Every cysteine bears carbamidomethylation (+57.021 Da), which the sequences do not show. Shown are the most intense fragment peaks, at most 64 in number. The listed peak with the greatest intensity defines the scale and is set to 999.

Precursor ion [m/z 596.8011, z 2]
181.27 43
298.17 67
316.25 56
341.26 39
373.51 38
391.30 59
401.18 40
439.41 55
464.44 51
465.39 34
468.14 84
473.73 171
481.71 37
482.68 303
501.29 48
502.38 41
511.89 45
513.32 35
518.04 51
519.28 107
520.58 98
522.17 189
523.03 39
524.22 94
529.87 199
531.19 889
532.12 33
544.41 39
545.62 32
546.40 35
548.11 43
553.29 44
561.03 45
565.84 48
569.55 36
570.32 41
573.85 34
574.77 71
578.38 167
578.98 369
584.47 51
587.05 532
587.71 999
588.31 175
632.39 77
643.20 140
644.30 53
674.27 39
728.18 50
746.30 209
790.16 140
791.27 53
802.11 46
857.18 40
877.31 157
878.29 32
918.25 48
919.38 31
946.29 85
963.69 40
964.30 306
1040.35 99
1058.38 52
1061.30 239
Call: MPSMNIQTHK[Label:13C(6)] (confident)
PTMs: a heavy SILAC label on K10; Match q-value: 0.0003; Protein match: AHNAK nucleoprotein (Ahnak, E9Q616); Location: 1688-1697; Organism: Mus musculus; Order taken from the database: T8-H9
Fragment assignments: 391.30 [y3] | 519.28 [y4] | 632.39 [y5] | 746.30 [y6] | 877.31 [y7] | 964.30 [y8] | 482.68 [y8^2+] | 1061.30 [y9] | 531.19 [y9^2+] | 561.03 [b5] | 674.27 [b6] | 802.11 [b7] | 1040.35 [b9] | 520.58 [b9^2+] | 946.29 [y8-H2O] | 473.73 [y8-H2O^2+] | 522.17 [y9-H2O^2+] | 298.17 [b3-H2O] | 587.71 [prec-H2O^2+] | 878.29 [y7 M+1]

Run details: The sample is from Mus musculus. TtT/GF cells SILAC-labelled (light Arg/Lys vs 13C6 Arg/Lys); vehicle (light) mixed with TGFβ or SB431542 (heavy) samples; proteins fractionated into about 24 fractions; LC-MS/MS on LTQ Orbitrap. Sample details: strain: TtT/GF; material: cultured cells; silac mix: vehicle (light) and SB431542 TGFβ receptor I inhibitor (heavy); fraction: fraction 23. Proteolysis was carried out with trypsin. Spectra from LTQ Orbitrap. Fragment m/z values are accurate only to about 0.5.